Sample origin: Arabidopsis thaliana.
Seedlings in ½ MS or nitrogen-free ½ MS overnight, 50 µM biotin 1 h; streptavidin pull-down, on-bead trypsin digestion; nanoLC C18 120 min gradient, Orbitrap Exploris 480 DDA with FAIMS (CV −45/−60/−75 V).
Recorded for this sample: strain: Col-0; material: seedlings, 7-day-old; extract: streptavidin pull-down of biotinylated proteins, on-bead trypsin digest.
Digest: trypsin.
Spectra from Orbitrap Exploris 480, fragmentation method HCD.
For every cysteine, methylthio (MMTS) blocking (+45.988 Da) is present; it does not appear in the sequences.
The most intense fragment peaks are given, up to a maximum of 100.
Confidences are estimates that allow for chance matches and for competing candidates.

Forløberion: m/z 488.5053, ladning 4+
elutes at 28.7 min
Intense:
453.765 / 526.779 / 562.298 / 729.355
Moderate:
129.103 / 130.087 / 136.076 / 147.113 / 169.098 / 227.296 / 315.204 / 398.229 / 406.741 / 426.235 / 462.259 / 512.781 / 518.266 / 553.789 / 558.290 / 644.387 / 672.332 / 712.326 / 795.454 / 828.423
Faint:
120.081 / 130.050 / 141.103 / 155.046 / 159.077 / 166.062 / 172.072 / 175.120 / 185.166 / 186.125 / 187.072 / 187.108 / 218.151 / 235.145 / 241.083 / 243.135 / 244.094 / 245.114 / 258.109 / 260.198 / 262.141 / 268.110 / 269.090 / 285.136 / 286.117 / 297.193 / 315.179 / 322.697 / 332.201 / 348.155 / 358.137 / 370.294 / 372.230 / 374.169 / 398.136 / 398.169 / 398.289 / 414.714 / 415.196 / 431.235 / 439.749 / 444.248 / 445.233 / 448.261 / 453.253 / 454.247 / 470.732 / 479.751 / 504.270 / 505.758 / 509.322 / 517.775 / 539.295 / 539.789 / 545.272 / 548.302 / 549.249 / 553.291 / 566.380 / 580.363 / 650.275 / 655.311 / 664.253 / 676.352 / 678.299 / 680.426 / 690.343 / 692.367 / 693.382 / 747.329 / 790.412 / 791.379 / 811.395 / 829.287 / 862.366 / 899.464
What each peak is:
526.78 b9++
729.36 y7
562.30 b10++
315.20 y3
462.26 b8++
129.10 y1-H2O
828.42 y8
147.11 y1
558.29 y5
518.27 b9-NH3++
553.79 b10-NH3++
398.23 b7++
672.33 y6
712.33 y7-NH3
426.24 y4-H2O
169.10 internal PA
130.09 y1-NH3
795.45 b7
453.25 b8-H2O++
218.15 y2
398.29 b3
141.10 internal PA-CO
398.17 internal PAND
517.78 b9-H2O++
680.43 b6
444.25 y4
553.29 b10-H2O++
244.09 internal DQ
297.19 y3-H2O
370.29 a3
899.46 y9
566.38 b5
811.40 y8-NH3
258.11 internal QE
286.12 internal GNN
172.07 internal GN
332.20 b6-NH3++
358.14 internal NDQ
414.71 y8++
655.31 y6-NH3
Call: RKLPANDQEAVGNNEPAK
How sure: 0.99
Other contenders: none close
Modifications: none; Formula: C81H135N27O29; Calculated mass: 1949.9919 Da; Error: +0.1 ppm; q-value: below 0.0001; Neutral mass: 1949.992 Da; Stretches of unproven order: R1-L3, P4-A5